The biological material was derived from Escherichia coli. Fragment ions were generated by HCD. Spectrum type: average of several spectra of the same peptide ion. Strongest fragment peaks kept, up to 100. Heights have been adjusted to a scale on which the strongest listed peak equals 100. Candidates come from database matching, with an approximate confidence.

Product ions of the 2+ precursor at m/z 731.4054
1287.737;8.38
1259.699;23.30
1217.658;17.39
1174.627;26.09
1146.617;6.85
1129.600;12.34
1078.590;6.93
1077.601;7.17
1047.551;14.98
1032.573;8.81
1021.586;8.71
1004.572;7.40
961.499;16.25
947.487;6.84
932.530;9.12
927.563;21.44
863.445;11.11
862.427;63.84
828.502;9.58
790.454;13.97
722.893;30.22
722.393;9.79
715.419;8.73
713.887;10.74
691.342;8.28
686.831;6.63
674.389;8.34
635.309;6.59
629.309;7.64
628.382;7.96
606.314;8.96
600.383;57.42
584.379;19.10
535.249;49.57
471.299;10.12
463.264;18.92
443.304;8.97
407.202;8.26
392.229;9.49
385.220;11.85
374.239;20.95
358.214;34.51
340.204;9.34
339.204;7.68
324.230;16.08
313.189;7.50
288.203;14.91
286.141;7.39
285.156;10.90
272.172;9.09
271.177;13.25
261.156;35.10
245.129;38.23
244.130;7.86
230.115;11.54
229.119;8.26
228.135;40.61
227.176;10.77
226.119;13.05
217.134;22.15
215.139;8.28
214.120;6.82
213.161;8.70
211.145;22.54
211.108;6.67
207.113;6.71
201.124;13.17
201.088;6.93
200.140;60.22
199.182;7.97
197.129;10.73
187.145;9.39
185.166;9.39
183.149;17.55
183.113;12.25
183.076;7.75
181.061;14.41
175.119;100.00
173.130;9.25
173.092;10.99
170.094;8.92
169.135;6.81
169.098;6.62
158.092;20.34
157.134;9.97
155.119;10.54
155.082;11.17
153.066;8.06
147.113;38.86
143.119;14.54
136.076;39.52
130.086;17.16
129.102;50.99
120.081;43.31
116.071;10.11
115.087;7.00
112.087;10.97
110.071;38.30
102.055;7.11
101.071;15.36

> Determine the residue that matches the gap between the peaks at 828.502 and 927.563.
The distance between the peaks is 99.061, which fits the residue mass of valine (V), 99.068.

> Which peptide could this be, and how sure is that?
NLGLDVLDVVNLR with a sodium ion in place of a proton (+21.982 Da); the site is not settled (confidence 99%)

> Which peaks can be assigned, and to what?
112.087: immonium R-NH3 | 158.092: y1-NH3 | 175.119: y1 | 200.140: a2 | 211.108: b2-NH3 | 228.135: b2 | 271.177: y2-NH3 | 285.156: b3 | 288.203: y2 | 313.189: internal VVN | 358.214: y6 2+ | 385.220: y3-NH3 | 535.249: b5 | 600.383: y5 | 674.389: y12 2+ | 715.419: y6 | 722.393: p-H2O 2+ | 722.893: p-NH3 2+ | 828.502: y7 | 862.427: b8 | 863.445: b8 iso1 | 927.563: y8 | 961.499: b9 | 1047.551: y9-NH3 | 1217.658: y11-NH3

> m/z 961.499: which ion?
You are looking at b9 at m/z 961.499, which corresponds to the first 9 residues (NLGLDVLDV), charge 1+.